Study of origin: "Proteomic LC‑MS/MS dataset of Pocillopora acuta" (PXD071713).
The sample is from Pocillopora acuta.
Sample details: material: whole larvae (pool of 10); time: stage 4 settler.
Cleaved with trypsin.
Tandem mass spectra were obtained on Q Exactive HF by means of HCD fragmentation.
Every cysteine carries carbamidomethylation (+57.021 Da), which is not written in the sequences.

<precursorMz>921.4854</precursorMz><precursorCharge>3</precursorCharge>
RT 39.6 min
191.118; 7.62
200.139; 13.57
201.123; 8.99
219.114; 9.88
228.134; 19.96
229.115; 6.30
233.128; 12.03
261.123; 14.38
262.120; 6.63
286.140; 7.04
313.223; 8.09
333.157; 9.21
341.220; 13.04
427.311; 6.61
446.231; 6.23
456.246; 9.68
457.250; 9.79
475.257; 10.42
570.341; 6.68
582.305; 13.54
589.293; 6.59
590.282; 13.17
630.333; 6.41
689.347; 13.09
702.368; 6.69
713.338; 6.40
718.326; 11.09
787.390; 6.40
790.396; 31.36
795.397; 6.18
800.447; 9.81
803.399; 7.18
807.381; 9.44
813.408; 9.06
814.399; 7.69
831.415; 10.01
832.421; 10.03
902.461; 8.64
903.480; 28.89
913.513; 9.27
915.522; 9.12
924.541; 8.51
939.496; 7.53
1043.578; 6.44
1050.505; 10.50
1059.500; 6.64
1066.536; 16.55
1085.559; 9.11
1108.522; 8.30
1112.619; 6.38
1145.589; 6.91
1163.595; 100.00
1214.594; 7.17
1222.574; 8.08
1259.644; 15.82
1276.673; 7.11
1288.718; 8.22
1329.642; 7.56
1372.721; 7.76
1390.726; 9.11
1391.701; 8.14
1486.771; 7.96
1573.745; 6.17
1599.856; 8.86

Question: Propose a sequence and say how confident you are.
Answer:
1. AKIELSSSVQTDINLPYITVDSSGPK	0.99

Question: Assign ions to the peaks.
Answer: 200.14 b2, 201.12 internal-LS, 228.13 internal-VQ, 233.13 internal-PY-CO, 261.12 internal-PY, 313.22 b3, 341.22 internal-INL, 456.25 internal-DINL, 475.26 y5, 582.31 y11++, 590.28 y6, 630.33 b12++, 689.35 y7, 790.40 y8, 800.45 b15++, 903.48 y9, 915.52 b9, 1043.58 b10, 1066.54 y10, 1145.59 y11-H2O, 1163.60 y11, 1259.64 b12, 1276.67 y12, 1372.72 b13, 1390.73 y13, 1486.77 b14, 1599.86 b15

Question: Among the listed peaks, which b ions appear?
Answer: b2, b3, b9, b10, b12, b13, b14 and b15.